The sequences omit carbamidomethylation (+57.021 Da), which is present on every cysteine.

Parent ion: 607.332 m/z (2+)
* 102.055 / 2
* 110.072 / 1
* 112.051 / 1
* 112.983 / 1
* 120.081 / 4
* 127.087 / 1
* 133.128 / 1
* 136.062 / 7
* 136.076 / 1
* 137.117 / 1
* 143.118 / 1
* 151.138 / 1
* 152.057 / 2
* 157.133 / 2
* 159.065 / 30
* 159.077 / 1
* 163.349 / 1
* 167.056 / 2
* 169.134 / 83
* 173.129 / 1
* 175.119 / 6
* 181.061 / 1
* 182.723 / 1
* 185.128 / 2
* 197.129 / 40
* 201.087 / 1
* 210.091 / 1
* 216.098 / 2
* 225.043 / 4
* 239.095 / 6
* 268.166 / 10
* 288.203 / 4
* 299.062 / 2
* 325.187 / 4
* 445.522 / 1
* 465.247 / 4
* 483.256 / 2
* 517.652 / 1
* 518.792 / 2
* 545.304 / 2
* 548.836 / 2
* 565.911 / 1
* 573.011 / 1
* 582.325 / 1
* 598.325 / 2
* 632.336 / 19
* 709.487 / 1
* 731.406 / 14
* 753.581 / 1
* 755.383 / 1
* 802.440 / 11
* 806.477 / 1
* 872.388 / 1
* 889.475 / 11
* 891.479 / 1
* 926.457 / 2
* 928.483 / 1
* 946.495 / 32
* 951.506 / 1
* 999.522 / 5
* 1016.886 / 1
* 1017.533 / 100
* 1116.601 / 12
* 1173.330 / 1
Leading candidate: PVAGSAVSQELR
Reliability: 99%
Intensity explained: 79% | Bonds covered: 10 of 11 | Protein: Telomerase Cajal body protein 1 (WRAP53, Q9BUR4) | Protein positions: 57-68 | Species: Homo sapiens | Observed mass: 1212.649 Da | Residues whose order the peaks leave open: Q9-E10
Assigned peaks: {"102.055": "Imm-E", "159.077": "int SA", "169.134": "a2+", "175.119": "y1+", "197.129": "b2+", "216.098": "int SQ", "268.166": "b3+", "288.203": "y2+", "325.187": "b4+", "465.247": "b6-H2O+", "483.256": "b6+", "545.304": "y4+", "582.325": "b7+", "598.325": "precursor-H2O++", "632.336": "y5+", "731.406": "y6+", "802.440": "y7+", "889.475": "y8+", "926.457": "b10+", "928.483": "y9-H2O+", "946.495": "y9+", "999.522": "y10-H2O+", "1017.533": "y10+", "1116.601": "y11+"}

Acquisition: Species: Homo sapiens. Experimental condition: strain: SH-SY5Y; material: cells; genotype: tetracycline-inducible TrkA expression, induced; treatment: NGF, unstimulated control (SILAC mix); method: Q Exactive, triple SILAC labelling; extract: phosphopeptides, SCX fractionation and TiO2 enrichment; silac time points: 0, 10, 45 min; fraction: SCX S13_S14. How were the ions fragmented? By HCD.